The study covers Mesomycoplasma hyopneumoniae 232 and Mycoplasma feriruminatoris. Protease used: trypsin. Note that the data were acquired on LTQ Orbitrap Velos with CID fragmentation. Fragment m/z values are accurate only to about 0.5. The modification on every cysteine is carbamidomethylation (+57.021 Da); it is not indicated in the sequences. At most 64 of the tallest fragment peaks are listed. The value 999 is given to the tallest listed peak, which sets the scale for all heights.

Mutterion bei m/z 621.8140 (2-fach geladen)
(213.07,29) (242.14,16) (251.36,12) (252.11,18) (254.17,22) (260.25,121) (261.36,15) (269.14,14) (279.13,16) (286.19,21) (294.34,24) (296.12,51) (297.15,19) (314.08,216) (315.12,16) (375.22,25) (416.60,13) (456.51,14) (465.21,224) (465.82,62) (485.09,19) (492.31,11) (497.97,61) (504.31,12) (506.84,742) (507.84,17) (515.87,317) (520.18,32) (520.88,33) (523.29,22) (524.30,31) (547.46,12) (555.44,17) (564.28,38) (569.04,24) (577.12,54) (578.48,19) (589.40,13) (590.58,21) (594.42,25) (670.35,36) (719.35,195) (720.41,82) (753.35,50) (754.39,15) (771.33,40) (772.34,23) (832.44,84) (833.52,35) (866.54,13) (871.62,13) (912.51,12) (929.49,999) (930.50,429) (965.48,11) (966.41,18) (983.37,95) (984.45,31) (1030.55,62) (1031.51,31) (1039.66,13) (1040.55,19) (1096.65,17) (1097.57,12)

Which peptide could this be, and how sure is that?
DPTPITNEDLK, probability 99%

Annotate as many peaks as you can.
- 260.25: y(2)
- 375.22: y(3)
- 504.31: y(4)
- 719.35: y(6)
- 832.44: y(7)
- 929.49: y(8)
- 465.21: y(8)++
- 1030.55: y(9)
- 515.87: y(9)++
- 564.28: y(10)++
- 213.07: b(2)
- 314.08: b(3)
- 524.30: b(5)
- 983.37: b(9)
- 506.84: y(9)-H2O++
- 296.12: b(3)-H2O
- 286.19: a(3)
- 720.41: y(6) isotope
- 833.52: y(7) isotope
- 930.50: y(8) isotope
- 984.45: b(9) isotope
- 1031.51: y(9) isotope

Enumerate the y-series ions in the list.
y2, y3, y4, y6, y7, y8, y9 and y10.

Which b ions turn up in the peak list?
b2, b3, b5 and b9.

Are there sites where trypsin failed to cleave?
Zero.

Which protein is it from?
Uncharacterized protein (mhp478, Q600H7, Mesomycoplasma hyopneumoniae), residues 78 to 88.